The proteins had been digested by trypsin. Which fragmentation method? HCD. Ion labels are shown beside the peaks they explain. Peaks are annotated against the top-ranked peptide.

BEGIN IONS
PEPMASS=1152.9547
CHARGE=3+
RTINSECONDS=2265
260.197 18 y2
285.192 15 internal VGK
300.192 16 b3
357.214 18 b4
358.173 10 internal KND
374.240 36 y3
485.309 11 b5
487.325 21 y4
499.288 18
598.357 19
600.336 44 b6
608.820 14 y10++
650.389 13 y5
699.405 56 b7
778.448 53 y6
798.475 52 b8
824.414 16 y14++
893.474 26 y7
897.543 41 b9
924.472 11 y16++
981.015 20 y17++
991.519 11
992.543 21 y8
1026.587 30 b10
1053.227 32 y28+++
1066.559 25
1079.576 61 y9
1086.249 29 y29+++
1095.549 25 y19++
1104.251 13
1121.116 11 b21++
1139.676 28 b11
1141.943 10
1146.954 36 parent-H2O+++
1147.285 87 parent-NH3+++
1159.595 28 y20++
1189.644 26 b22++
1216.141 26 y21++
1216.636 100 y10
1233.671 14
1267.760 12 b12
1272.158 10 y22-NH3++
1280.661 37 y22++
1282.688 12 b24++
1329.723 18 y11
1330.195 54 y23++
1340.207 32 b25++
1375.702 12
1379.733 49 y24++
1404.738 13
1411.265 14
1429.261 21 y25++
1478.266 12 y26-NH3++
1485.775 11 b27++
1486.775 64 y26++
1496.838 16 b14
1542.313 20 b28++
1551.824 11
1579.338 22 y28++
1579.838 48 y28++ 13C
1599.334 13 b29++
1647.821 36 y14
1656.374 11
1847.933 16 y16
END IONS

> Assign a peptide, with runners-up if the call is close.
- SLVGKDVVVELKNDLSIC(cam)GTLHSVDQYLNIK, probability 99%